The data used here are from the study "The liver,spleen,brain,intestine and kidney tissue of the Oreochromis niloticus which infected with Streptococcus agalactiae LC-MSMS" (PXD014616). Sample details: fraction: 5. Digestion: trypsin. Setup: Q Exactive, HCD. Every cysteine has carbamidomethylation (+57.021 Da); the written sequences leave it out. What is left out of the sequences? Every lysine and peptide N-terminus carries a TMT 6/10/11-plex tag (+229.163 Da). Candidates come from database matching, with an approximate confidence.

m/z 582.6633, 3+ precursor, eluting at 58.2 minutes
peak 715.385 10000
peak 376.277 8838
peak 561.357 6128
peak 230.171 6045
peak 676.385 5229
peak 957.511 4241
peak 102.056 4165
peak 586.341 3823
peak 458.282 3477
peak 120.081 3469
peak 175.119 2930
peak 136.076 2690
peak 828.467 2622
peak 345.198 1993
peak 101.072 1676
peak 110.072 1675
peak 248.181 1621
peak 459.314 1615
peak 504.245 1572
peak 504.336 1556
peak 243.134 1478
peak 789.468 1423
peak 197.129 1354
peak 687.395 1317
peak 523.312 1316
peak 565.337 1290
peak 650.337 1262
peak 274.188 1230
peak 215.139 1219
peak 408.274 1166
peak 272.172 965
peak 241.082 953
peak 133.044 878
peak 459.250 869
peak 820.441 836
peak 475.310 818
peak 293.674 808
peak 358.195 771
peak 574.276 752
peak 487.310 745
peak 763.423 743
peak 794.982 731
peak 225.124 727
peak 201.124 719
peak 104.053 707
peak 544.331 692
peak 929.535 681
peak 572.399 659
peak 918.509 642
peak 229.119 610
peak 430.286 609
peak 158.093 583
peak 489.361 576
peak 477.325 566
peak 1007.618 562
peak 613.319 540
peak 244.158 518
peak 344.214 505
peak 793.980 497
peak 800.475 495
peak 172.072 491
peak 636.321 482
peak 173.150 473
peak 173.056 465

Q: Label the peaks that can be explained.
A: 376.277: y1+, 504.336: y2+, 561.357: y3+, 676.385: y4+, 789.468: y5+, 918.509: y6+, 345.198: b1+, 458.282: b2+, 586.341: b3+, 715.385: b4+, 828.467: b5+, 957.511: b6+, 487.310: y2-NH3+, 244.158: y2-NH3++, 544.331: y3-NH3+, 430.286: a2+, 800.475: a5+, 173.056: internal DG, 201.124: internal ID-CO, 215.139: internal EL-CO, 225.124: internal EL-H2O, 229.119: internal ID, 243.134: internal EL, 101.072: immonium Q, 102.056: immonium E, 230.171: cleaved tag

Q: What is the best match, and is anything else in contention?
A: DIQELEIDGQK
How sure: 99%

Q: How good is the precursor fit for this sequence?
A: Taking 582.6610 as the calculated m/z, the error equals +3.9 ppm.

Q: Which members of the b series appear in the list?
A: b1, b2, b3, b4, b5 and b6.

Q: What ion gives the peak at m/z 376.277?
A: The signal at m/z 376.277 corresponds to y1+, namely the last residue (K), charge 1+.